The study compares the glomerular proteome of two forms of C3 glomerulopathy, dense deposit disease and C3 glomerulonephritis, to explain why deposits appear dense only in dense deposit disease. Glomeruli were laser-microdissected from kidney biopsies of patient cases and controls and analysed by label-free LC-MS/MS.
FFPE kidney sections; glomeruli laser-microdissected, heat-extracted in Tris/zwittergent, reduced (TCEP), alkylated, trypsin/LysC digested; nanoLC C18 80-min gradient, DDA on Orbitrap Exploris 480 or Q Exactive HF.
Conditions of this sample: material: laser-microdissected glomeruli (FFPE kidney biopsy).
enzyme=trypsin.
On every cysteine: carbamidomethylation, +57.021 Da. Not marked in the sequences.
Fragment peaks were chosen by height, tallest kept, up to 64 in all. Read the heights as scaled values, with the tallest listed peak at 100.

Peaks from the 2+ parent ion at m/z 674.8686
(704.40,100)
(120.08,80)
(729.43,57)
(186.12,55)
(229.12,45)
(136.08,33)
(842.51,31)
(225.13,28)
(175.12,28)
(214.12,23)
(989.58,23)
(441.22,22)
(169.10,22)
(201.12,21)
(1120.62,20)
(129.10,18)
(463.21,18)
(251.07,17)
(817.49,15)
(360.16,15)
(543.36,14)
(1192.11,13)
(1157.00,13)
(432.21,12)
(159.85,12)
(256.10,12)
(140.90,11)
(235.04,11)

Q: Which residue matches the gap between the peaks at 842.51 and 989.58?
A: Between the peaks lies a gap of 147.07, matching phenylalanine (F), for which the residue mass is 147.07.

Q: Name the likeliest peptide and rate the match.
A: VEMFLGELLAAR
Confidence: 0.99

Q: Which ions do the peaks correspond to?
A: 175.12 is y1 | 543.36 is y5 | 729.43 is y7 | 842.51 is y8 | 989.58 is y9 | 1120.62 is y10 | 229.12 is b2 | 360.16 is b3 | 201.12 is a2 | 120.08 is immonium F

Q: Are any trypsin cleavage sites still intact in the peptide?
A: There are none.